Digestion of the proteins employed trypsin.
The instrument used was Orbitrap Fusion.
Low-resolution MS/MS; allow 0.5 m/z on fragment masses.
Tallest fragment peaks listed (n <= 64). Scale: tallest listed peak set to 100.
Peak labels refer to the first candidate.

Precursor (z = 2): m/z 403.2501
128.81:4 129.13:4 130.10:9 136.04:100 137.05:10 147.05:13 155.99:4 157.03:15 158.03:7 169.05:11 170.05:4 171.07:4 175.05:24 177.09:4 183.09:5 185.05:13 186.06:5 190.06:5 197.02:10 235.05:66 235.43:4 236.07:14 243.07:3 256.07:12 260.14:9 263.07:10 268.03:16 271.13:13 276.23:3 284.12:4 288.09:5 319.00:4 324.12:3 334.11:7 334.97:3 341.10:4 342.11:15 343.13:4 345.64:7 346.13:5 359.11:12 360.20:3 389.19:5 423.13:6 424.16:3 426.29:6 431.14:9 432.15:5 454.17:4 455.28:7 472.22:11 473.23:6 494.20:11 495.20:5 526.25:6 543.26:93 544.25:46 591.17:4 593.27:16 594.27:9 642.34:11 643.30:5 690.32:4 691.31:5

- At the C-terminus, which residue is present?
  R, that is, arginine.

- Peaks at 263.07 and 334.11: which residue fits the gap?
  The step is 71.04; alanine (A) has residue mass 71.04 and matches it.

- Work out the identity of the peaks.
  157.03 (y1-H2O), 175.05 (y1), 235.05 (a2), 263.07 (b2), 271.13 (y2-NH3), 288.09 (y2), 334.11 (b3), 341.10 (y3-H2O), 342.11 (y3-NH3), 359.11 (y3), 360.20 (y3 iso1), 455.28 (y4-NH3), 472.22 (y4), 526.25 (y5-NH3), 543.26 (y5), 642.34 (y6), 643.30 (y6 iso1)

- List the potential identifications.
  * YVAIAIR	99%

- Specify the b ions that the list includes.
  b2 and b3.

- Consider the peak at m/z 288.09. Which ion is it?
  The identity of the m/z 288.09 peak is y2: the last 2 residues (IR), charge 1+.

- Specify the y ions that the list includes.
  y1, y2, y3, y4, y5 and y6.